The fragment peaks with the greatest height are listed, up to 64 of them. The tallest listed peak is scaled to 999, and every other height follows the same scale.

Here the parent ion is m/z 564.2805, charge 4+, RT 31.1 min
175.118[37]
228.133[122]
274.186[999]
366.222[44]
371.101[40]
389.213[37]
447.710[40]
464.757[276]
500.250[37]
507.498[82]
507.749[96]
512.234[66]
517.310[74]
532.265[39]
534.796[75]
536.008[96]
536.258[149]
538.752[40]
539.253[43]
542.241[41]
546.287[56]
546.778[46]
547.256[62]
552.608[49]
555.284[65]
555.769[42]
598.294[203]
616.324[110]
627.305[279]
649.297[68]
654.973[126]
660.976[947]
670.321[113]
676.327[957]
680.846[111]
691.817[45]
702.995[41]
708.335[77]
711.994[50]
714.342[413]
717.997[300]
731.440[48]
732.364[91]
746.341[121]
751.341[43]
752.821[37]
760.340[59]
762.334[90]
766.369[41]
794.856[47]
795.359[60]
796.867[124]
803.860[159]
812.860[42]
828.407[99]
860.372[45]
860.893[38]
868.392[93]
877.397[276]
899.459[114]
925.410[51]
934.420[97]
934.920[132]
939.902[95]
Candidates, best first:
1. LNFSHGTHEYHAETIKN(deam)VR (0.99)
Mods: deamidation on N17
Precursor mass error: +0.1 ppm
Taxon: Homo sapiens
Measured neutral mass: 2253.093 Da
Order not fixed by the main ion series: G6-H8, H11-E13
Peak assignments: y1 175.118 | y2 274.186 | y3 389.213 | y4 517.310 | y6 731.440 | y6^2 366.222 | y9^2 534.796 | y10^2 616.324 | y11^2 680.846 | y14^2 828.407 | y14^3 552.608 | y15^3 598.294 | y16^3 627.305 | y17^3 676.327 | y17^4 507.498 | y18^3 714.342 | y18^4 536.008 | b2 228.133 | b8^2 447.710 | b9^2 512.234 | b13^2 762.334 | b14^2 812.860 | b14^3 542.241 | b17^3 660.976 | b8-NH3 877.397 | b14-H2O^2 803.860 | b15-NH3^2 860.893 | y17^4+i 507.749 | y18^4+i 536.258

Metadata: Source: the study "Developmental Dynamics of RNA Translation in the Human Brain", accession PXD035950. The specimen is from Homo sapiens. Sample conditions: material: cerebral cortex; time: adult. Protease for the digest: trypsin. How were the spectra acquired? On LTQ Orbitrap Velos, using CID.